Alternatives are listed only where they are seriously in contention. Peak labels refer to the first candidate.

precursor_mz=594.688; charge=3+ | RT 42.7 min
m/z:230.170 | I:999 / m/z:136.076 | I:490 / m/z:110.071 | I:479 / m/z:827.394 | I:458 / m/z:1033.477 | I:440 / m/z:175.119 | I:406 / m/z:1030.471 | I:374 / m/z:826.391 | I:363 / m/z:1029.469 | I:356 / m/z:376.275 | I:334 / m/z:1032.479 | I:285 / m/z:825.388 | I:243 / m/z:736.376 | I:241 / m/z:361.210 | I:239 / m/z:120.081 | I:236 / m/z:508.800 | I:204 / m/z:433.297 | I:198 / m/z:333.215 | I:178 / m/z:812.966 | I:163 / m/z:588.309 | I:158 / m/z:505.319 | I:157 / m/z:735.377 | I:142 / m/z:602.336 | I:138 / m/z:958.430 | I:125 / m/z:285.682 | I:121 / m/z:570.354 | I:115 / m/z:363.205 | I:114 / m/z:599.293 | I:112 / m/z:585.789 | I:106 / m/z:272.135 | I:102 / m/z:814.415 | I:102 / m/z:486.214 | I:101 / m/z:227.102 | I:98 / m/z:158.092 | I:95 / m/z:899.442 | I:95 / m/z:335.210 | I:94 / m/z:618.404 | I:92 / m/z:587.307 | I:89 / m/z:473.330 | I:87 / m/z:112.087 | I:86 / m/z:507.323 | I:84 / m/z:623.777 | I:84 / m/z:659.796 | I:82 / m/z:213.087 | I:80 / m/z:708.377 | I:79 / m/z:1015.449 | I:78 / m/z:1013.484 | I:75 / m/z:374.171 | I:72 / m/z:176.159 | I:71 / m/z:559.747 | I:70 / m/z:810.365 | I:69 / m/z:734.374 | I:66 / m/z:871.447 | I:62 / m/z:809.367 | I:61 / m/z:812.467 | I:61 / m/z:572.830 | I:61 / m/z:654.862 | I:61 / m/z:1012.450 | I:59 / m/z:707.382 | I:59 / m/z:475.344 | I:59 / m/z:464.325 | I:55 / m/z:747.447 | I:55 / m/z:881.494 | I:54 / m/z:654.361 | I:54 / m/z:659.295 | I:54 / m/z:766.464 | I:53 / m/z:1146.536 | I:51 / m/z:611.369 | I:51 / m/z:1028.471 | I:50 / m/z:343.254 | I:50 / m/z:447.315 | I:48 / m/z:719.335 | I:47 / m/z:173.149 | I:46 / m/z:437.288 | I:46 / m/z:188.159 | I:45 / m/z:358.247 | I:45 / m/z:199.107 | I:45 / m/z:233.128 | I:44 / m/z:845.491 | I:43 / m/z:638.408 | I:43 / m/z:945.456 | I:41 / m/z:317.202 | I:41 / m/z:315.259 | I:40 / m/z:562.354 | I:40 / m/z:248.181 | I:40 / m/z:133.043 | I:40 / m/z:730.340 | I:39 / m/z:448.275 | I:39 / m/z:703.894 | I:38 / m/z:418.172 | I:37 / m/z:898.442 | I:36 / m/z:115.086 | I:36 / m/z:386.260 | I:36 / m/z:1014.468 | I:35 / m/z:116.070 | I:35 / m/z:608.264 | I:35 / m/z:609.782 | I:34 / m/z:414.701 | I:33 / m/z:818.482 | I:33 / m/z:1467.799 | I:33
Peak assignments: 376.275 y1, 475.344 y2, 638.408 y3, 766.464 y4, 881.494 y5, 358.247 b2^2, 508.800 b4^2, 572.830 b5^2, 654.361 b6^2, 703.894 b7^2, 136.076 imm Y, 230.170 cleaved tag, 654.862 b6^2 isotope
Top candidate: [+229.1629]-K[+229.1629]QWDQYVK[+229.1629]
Conf.: highly likely
Next best: nothing close
PTMs: a TMT 6/10/11-plex tag on the N-terminus, a TMT 6/10/11-plex tag on K1 and a TMT 6/10/11-plex tag on K8; Calculated monoisotopic mass: 1781.0444 Da; Intensity explained: 21%; Backbone bonds with an ion: 6 of 7; From protein: Phosphatidylcholine transfer protein (Pctp, P53808); Location: 79-86; Neutral mass: 1781.042 Da; Order not fixed by the main ion series: K1-Q2
Probable co-eluting peptide: [+229.1629]-MPEFYNR, charge 2, m/z 593.30; its peaks: 175.119 y1, 587.307 b3, 599.293 y4, 734.374 b4, 825.388 y6

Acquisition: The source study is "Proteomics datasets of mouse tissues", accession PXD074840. Sample from Mus musculus. Recorded for this sample: strain: C57BL/6N; sex: male and female mixed in TMT set. Enzyme: trypsin. Which instrument and fragmentation? Orbitrap Exploris 240 and HCD.